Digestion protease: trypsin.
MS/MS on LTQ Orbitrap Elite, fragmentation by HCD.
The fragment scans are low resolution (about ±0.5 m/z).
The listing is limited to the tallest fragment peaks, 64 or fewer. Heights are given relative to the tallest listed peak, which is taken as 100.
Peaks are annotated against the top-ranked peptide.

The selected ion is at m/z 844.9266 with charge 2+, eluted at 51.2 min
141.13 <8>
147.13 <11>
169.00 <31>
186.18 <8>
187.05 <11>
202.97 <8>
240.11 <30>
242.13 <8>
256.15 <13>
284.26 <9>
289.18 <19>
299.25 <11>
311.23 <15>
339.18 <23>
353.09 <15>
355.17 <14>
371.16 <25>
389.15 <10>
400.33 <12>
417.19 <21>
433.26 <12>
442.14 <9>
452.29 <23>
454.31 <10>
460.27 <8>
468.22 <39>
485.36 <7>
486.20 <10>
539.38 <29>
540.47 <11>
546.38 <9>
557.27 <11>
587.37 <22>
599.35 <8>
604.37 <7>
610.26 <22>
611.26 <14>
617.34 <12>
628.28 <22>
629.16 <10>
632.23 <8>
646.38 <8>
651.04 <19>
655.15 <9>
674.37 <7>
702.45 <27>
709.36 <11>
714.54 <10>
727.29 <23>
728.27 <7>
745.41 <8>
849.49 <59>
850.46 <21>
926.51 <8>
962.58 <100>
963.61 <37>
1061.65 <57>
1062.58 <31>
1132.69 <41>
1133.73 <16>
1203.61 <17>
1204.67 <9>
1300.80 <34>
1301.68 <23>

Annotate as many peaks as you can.
147.13 = y1 | 289.18 = y3 | 417.19 = y4 | 587.37 = y6 | 702.45 = y7 | 849.49 = y8 | 962.58 = y9 | 1061.65 = y10 | 1132.69 = y11 | 1203.61 = y12 | 1300.80 = y13 | 651.04 = y13 2+ | 187.05 = b2 | 389.15 = b4 | 486.20 = b5 | 557.27 = b6 | 628.28 = b7 | 727.29 = b8 | 400.33 = y4-NH3 | 169.00 = b2-H2O | 256.15 = b3-H2O | 371.16 = b4-H2O | 468.22 = b5-H2O | 610.26 = b7-H2O | 709.36 = b8-H2O | 629.16 = b7 13C | 728.27 = b8 13C | 850.46 = y8 13C | 963.61 = y9 13C | 1062.58 = y10 13C | 1133.73 = y11 13C | 1204.67 = y12 13C | 1301.68 = y13 13C

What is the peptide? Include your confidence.
EGSDPAAVIFDAVQAAK
P(correct): 99%

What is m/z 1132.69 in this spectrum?
m/z 1132.69 is labelled y11, which refers to the last 11 residues (AVIFDAVQAAK), charge 1+.

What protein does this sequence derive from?
Signal recognition particle receptor FtsY (ftsY, B8I7R9, Ruminiclostridium cellulolyticum), residues 164 to 180.